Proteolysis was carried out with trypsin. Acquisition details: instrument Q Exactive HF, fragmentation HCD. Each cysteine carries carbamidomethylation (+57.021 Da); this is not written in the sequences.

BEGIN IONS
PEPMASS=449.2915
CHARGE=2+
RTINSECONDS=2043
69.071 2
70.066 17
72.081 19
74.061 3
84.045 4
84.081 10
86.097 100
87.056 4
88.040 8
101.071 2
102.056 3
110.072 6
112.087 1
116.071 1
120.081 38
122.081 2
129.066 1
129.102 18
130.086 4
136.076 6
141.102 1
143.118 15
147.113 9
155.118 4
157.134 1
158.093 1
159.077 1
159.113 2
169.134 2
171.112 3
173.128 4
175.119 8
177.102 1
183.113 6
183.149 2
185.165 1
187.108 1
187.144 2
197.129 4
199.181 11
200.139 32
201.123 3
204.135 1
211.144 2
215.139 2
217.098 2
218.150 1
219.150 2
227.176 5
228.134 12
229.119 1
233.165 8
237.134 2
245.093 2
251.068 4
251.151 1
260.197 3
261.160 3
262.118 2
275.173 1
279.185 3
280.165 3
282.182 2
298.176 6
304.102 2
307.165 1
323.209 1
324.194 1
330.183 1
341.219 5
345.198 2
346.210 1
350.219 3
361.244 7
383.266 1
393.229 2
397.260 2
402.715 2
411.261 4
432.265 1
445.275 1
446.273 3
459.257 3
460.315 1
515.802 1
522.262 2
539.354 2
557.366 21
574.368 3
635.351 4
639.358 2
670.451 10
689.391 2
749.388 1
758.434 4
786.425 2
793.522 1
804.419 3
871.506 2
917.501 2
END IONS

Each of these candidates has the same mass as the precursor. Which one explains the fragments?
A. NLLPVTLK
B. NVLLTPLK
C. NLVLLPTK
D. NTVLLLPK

The answer is NLLPVTLK, option A. Match counts for b and y ions: 9 for A, 2 for B, 3 for C and 1 for D.

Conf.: 0.99
Fragment assignments:
| m/z | ion |
|---|---|
| 86.097 | immonium L/I |
| 200.139 | a(2) |
| 557.366 | y(5) |
| 72.081 | immonium V |
| 129.102 | y(1)-18 |
| 70.066 | immonium P |
| 228.134 | b(2) |
| 199.181 | int. LL-28 |
| 670.451 | y(6) |
| 84.081 | immonium K-17 |
| 147.113 | y(1) |
| 361.244 | y(3) |
| 183.113 | int. VT-18 |
| 298.176 | int. PVT |
| 341.219 | b(3) |
| 227.176 | int. LL |
| 130.086 | y(1)-17 |
| 173.128 | int. VT-28 |
| 411.261 | int. LPVT |
| 87.056 | a(1) |
| 197.129 | int. PV |
| 201.123 | int. VT |
| 74.061 | immonium T |
| 279.185 | y(5)^2+ |
| 260.197 | y(2) |
| 280.165 | int. PVT-18 |
| 215.139 | int. TL |
| 169.134 | int. PV-28 |
| 183.149 | int. LP-28 |
| 187.144 | int. TL-28 |
| 211.144 | int. LP |
| 539.354 | y(5)-18 |
| 324.194 | b(3)-17 |
| 460.315 | y(4) |
| 383.266 | y(7)-18^2+ |
| 323.209 | b(3)-18 |
Apparently also in the isolation window: GLFIIDDKGTLR, charge 3, m/z 449.93; its peaks: b(2) 171.112, y(1) 175.119, y(4) 446.273, y(5) 574.368, y(6) 689.391, y(7) 804.419, y(8) 917.501